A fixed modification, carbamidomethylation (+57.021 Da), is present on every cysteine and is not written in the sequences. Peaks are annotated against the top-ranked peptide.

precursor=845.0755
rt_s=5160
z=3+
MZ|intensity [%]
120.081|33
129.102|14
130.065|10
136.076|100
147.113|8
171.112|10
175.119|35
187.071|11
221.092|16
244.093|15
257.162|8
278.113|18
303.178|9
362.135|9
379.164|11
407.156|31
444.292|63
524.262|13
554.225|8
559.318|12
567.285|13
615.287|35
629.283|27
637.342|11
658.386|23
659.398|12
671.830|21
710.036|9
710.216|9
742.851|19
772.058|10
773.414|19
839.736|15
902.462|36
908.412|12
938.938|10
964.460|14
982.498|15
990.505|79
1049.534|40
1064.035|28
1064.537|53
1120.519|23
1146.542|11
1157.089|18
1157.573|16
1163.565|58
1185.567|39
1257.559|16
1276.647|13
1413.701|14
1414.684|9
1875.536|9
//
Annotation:
m/z 175.119: y1
m/z 444.292: y4
m/z 559.318: y5
m/z 658.386: y6
m/z 773.414: y7
m/z 902.462: y8
m/z 1049.534: y9
m/z 1276.647: y11
m/z 1413.701: y12
m/z 990.505: y17++
m/z 1064.035: y18++
m/z 1157.089: y20++
m/z 1185.567: y21++
m/z 221.092: b2
m/z 278.113: b3
m/z 407.156: b4
m/z 554.225: b5
m/z 908.412: b8
m/z 1120.519: b10
m/z 1257.559: b11
m/z 629.283: b11++
m/z 742.851: b13++
m/z 257.162: y2-NH3
m/z 171.112: internal GI
m/z 187.071: internal GE
m/z 244.093: internal GGE
m/z 567.285: internal PTRPD
m/z 120.081: immonium F
m/z 136.076: immonium Y
m/z 1064.537: y18++ isotope
Match: YGGEFPTRPDHARFEDVDGIVR (confidence 75%)
Precursor neutral mass: 2532.205 Da

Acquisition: Proteins were cut into peptides with trypsin. Instrument for these spectra: Q Exactive HF.